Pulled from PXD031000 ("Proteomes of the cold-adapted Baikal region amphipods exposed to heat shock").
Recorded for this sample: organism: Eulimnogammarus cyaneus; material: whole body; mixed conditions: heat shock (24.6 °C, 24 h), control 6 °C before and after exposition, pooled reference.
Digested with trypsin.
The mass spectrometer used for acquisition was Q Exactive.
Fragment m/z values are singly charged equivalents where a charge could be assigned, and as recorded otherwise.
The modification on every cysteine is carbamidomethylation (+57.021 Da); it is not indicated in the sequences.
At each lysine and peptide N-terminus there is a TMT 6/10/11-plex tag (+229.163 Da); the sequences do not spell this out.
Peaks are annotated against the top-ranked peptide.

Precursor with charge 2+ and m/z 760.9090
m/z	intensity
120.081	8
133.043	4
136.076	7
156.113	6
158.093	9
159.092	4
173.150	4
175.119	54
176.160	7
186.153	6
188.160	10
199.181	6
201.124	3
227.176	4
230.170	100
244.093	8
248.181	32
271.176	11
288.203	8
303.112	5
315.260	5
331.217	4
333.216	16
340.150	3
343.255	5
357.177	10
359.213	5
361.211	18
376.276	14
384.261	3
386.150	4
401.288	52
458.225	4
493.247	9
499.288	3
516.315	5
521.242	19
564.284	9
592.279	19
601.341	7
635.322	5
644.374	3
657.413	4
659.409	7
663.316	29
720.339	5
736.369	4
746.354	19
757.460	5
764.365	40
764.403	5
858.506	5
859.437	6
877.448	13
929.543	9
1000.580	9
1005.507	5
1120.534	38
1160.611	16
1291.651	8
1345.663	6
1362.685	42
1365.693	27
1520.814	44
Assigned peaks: 133.043 is Imm-C(cam) | 158.093 is y1-NH3 | 175.119 is y1 | 199.181 is int. II-CO | 227.176 is int. II | 230.170 is tag ion | 244.093 is int. QD | 271.176 is y2-NH3 | 288.203 is y2 | 303.112 is int. CAA | 333.216 is a1 | 357.177 is int. LQD | 361.211 is b1 | 384.261 is y3-NH3 | 401.288 is y3 | 458.225 is int. TLQD | 493.247 is a2 | 499.288 is y4-NH3 | 516.315 is y4 | 521.242 is b2 | 564.284 is a3 | 592.279 is b3 | 635.322 is a4 | 644.374 is y5 | 663.316 is b4 | 736.369 is a5 | 746.354 is b5-H2O | 757.460 is y6 | 764.365 is b5 | 858.506 is y7 | 859.437 is b6-H2O | 877.448 is b6 | 929.543 is y8 | 1000.580 is y9 | 1005.507 is b7 | 1120.534 is b8 | 1160.611 is y10 | 1520.814 is precursor
Putative IDs: {"MCAATLQDIIR": "99%"}
PTMs: only the fixed ones
Elemental formula: C61[13C]4H114N17[15N]O19S2
Share of listed intensity explained: 72%
Observed mass: 1519.803 Da
Specificity: one end was not made by the enzyme
Order taken from the database: none